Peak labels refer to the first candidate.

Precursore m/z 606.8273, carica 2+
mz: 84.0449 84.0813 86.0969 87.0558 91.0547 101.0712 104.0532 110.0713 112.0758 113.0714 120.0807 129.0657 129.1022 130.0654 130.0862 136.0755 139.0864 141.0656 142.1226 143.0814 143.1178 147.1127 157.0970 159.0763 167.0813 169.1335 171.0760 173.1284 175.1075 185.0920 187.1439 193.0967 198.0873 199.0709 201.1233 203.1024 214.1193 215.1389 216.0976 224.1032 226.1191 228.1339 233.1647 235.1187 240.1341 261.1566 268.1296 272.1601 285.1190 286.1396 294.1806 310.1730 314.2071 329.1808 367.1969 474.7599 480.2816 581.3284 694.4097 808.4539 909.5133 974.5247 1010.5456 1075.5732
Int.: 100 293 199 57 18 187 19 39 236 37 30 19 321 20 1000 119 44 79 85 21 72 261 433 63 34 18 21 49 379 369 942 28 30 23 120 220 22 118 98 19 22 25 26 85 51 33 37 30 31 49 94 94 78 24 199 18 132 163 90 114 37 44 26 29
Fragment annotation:
mz,ion
147.1127,y1
310.1730,y2
367.1969,y3
480.2816,y4
581.3284,y5
694.4097,y6
808.4539,y7
1010.5456,y9
203.1024,b2
129.1022,y1-H2O
130.0862,y1-NH3
185.0920,b2-H2O
286.1396,b3-H2O
175.1075,a2
187.1439,internal-LT-CO
198.0873,internal-TN-H2O
215.1389,internal-LT
216.0976,internal-TN
228.1339,internal-NL
272.1601,internal-TLG
329.1808,internal-TNL
84.0813,Imm-K-NH3
86.0969,Imm-L/I
87.0558,Imm-N
136.0755,Imm-Y
Leading candidate: TTTTNLTLGYK
Estimated probability: 0.99
Error: +0.2 ppm | Explained intensity: 69% | Bonds covered: 8 of 10 | Source protein: Uncharacterized protein (BG04_778, A0A0B6AS13) | Position in protein: 2-12

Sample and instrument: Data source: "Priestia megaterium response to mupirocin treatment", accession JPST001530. Species sampled: Priestia megaterium NBRC 15308 = ATCC 14581. Sample details: strain: NBRC 15308 (ATCC 14581). The peptides come from proteins digested with trypsin. The instrument used was Q Exactive.